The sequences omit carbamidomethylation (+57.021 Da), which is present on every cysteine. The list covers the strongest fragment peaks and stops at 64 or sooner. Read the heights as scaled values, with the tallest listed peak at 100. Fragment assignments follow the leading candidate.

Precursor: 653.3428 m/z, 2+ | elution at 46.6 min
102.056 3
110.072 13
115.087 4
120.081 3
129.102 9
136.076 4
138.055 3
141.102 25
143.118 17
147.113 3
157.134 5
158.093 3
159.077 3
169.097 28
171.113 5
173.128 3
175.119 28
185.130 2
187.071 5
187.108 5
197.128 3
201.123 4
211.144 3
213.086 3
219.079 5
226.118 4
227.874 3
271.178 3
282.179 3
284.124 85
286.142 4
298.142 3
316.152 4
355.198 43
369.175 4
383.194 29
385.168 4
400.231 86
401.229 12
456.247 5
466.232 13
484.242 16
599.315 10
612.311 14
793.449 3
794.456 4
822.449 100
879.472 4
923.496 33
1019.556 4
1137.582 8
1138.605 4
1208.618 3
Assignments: [(175.12, "y1 +R"), (400.23, "y4 +PAG"), (612.31, "y6 +PD"), (822.45, "y8 +PL"), (923.50, "y9 +T"), (1137.58, "y11 +DV"), (169.10, "b2 +PA"), (284.12, "b3 +D"), (383.19, "b4 +V"), (484.24, "b5 +T"), (158.09, "y1-NH3"), (466.23, "b5-H2O"), (141.10, "a2"), (355.20, "a4"), (456.25, "a5"), (159.08, "internal-AD-CO"), (173.13, "internal-VT-CO"), (187.07, "internal-AD"), (201.12, "internal-VT"), (211.14, "internal-PL"), (213.09, "internal-PD"), (226.12, "internal-PAG"), (286.14, "internal-ADV"), (298.14, "internal-DVT-H2O"), (316.15, "internal-DVT")]
Best hit: PADVTPLPDPAGR
Certainty: 0.99
Modifications: none
Molecular formula: C57H92N16O19
Explained intensity: 79%
Bonds covered: 7 of 12
Residues the ladder does not order: P1-A2, P6-L7, P8-D9, P10-G12

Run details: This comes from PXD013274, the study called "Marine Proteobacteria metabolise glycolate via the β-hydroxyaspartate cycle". Sample source (organism): Paracoccus denitrificans PD1222. Conditions of this sample: strain: PD1222; material: cells; time: mid-exponential phase; extract: SDS lysate, tryptic peptides (SP3). Protease for the digest: trypsin. These spectra were measured on Q Exactive.